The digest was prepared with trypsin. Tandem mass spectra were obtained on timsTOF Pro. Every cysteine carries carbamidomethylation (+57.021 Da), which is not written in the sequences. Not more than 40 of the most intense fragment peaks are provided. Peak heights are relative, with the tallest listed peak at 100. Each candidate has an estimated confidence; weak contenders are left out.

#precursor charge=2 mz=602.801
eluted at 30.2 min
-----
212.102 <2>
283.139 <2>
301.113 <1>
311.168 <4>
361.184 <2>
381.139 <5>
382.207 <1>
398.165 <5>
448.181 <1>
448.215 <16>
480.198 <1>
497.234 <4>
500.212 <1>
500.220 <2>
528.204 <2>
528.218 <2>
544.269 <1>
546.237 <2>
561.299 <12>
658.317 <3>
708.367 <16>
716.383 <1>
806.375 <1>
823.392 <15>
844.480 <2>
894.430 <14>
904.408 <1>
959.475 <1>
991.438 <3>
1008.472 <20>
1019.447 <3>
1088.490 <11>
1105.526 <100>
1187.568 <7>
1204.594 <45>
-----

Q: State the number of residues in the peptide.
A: It has 11 residues.

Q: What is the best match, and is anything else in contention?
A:
1) VPNADFISADR (99%)

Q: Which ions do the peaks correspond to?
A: internal-PN 212.102; internal-PNA 283.139; internal-NAD 301.113; b3+ 311.168; y3+ 361.184; b4+ 382.207; internal-PNAD 398.165; internal-NADF 448.181; y4+ 448.215; b5+ 497.234; y5-NH3+ 544.269; y5+ 561.299; internal-PNADFI 658.317; y6+ 708.367; y7+ 823.392; y8+ 894.430; y9-NH3+ 991.438; y9+ 1008.472; y10-NH3+ 1088.490; y10+ 1105.526; precursor+ 1204.594